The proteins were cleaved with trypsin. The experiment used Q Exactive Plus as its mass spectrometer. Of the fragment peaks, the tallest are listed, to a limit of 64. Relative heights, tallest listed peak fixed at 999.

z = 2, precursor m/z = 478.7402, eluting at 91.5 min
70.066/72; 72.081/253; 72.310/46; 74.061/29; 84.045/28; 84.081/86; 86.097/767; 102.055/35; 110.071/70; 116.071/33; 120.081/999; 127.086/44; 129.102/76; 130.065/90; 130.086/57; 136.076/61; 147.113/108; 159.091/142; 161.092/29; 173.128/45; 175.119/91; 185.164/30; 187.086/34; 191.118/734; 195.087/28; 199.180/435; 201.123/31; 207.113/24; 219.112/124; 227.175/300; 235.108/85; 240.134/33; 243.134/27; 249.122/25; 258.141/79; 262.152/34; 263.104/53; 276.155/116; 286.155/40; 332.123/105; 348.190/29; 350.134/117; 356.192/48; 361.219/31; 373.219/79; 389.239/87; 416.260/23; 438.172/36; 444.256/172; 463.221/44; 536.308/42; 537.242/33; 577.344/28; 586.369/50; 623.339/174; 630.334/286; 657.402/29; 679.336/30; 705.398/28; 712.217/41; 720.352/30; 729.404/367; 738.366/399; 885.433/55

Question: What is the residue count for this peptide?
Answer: 8 residues in total.

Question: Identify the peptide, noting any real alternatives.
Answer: AFDSFLEK
ID confidence: secure

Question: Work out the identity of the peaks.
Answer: 120.08 [imm. F] | 86.10 [imm. L/I] | 191.12 [a2] | 738.37 [y6] | 623.34 [y5] | 219.11 [b2] | 350.13 [int FDS] | 276.16 [y2] | 147.11 [y1] | 332.12 [int FDS-18] | 389.24 [y3] | 84.08 [imm. K-17] | 235.11 [int SF] | 129.10 [y1-18] | 130.09 [y1-17] | 885.43 [y7] | 263.10 [int FD] | 463.22 [int DSFL] | 536.31 [y4] | 102.06 [imm. E] | 720.35 [y6-18] | 348.19 [int SFL] | 84.05 [imm. E-18] | 243.13 [int LE] | 207.11 [int SF-28]

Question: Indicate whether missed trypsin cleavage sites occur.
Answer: It has none.

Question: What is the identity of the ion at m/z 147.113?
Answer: m/z 147.113 corresponds to y1, i.e. the last residue (K), charge 1+.

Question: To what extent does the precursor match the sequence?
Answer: The deviation from the calculated m/z of 478.7398 is +0.8 ppm.